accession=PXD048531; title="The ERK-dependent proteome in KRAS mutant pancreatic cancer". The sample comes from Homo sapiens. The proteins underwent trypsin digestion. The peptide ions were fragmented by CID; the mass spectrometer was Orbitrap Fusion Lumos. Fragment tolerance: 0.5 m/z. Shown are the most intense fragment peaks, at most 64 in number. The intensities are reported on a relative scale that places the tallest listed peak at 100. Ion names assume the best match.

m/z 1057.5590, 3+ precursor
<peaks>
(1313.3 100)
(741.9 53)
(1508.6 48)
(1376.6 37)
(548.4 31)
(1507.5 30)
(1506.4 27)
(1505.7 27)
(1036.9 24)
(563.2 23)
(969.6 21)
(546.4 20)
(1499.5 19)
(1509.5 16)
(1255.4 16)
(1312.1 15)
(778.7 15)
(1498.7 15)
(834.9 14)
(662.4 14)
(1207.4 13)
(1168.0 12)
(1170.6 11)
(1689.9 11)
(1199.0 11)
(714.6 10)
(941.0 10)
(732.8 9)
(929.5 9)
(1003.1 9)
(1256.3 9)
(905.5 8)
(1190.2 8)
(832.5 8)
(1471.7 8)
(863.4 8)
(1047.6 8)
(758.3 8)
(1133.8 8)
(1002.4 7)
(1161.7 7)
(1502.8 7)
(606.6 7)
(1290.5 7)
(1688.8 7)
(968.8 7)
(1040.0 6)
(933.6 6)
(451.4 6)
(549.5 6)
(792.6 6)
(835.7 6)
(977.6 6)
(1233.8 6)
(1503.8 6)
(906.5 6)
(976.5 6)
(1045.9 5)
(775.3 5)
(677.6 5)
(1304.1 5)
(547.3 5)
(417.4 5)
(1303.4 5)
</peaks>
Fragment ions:
ion	m/z
y1 +K(+304.21)	451.4
y2 +P	548.4
y3 +N	662.4
y5 +GL	832.5
y6 +T	933.6
y11	1502.8
b8^2+	606.6
b10^2+ +TD	714.6
b11^2+ +Q	778.7
b12^2+ +I	834.9
b16^2+	1045.9
b18^2+ +FT	1170.6
b19^2+ +G	1199.0
b20^2+ +L	1255.4
b21^2+ +N	1312.1
b21-18^2+	1303.4
b13^2+ or y13-18^2+	863.4
y16^2+ or b16-18^2+	1036.9
y2 isotope	549.5
y11 isotope	1503.8
Suggested sequence: (+304.21)-TPGTWNHITDQIGMFSFTGLNPK(+304.21) [confident, 99%]
Error: +1.1 ppm; Backbone bonds with an ion: 11 of 22; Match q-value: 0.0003; Source protein: Aspartate aminotransferase, cytoplasmic (GOT1, P17174); Protein's organism: Homo sapiens